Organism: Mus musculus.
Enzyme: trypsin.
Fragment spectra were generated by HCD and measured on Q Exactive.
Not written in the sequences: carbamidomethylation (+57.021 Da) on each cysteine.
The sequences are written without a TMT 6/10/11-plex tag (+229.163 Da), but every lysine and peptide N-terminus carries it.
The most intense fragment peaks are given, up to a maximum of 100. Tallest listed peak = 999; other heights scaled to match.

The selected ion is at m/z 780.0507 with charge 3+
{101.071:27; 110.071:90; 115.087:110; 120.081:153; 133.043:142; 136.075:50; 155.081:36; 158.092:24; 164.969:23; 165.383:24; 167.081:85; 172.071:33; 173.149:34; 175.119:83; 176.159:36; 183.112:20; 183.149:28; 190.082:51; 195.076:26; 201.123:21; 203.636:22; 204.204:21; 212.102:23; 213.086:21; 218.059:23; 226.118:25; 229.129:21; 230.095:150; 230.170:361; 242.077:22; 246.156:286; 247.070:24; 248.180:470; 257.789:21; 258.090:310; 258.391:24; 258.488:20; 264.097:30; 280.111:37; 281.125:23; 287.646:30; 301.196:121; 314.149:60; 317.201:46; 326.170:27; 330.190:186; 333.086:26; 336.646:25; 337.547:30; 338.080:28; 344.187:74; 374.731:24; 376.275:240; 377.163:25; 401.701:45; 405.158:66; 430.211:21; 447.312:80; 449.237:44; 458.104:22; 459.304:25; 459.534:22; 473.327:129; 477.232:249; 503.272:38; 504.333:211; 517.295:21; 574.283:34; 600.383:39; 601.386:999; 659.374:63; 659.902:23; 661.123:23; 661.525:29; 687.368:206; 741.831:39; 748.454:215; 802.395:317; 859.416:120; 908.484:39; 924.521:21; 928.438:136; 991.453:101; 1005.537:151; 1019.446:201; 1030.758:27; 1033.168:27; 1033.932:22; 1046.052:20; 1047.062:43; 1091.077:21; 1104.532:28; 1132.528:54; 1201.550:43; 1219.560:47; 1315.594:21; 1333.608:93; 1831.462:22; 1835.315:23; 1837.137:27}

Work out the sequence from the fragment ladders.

The precursor ion (m/z 780.0507, charge 3+) has a neutral mass of 2337.130 Da.

The y ions, taken from the C-terminus, build up from water plus a proton (19.018):
y1 376.275: +357.257 = K(+229.16)
y2 447.312: +71.037 = A
y3 504.333: +57.021 = G
y4 601.386: +97.053 = P
y5 748.454: +147.068 = F
y6 908.484: +160.030 = C(+57.02)
y7 1005.537: +97.053 = P
MH+ minus the last y ion: 1332.60 = a gap that this step does not resolve

In the b series, reading runs from the N-terminus and begins at a proton (1.007):
b1 317.201: +316.194 = S with the terminal +229.16
b2 477.232: +160.031 = C(+57.02)
b3 574.283: +97.051 = P
b4 687.368: +113.085 = L/I
b5 802.395: +115.027 = D
b6 859.416: +57.021 = G
b7 1019.446: +160.030 = C(+57.02)
b8 1132.528: +113.082 = L/I
b9 1219.560: +87.032 = S
b10 1333.608: +114.048 = N

SCPIDGCLSNPCFPGAK is the matched peptide, and its calculated mass is 2337.132 Da. The mass differences alone cannot distinguish L from I.

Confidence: 99%
Labelled peaks: 376.275 y1, 447.312 y2, 504.333 y3, 601.386 y4, 301.196 y4(2+), 748.454 y5, 374.731 y5(2+), 908.484 y6, 1005.537 y7, 503.272 y7(2+), 317.201 b1, 477.232 b2, 574.283 b3, 687.368 b4, 802.395 b5, 859.416 b6, 1019.446 b7, 1132.528 b8, 1219.560 b9, 1333.608 b10, 1201.550 b9-H2O, 1315.594 b10-H2O, 449.237 a2, 659.374 a4, 991.453 a7, 1104.532 a8, 155.081 internal PG, 183.112 internal LS-H2O, 201.123 internal LS, 212.102 internal NP, 218.059 internal GC, 226.118 internal PGA, 230.095 internal CP-CO, 258.090 internal CP, 326.170 internal PID, 333.086 internal DGC, 405.158 internal PCF, 120.081 F immonium, 133.043 C(cam) immonium, 230.170 intact tag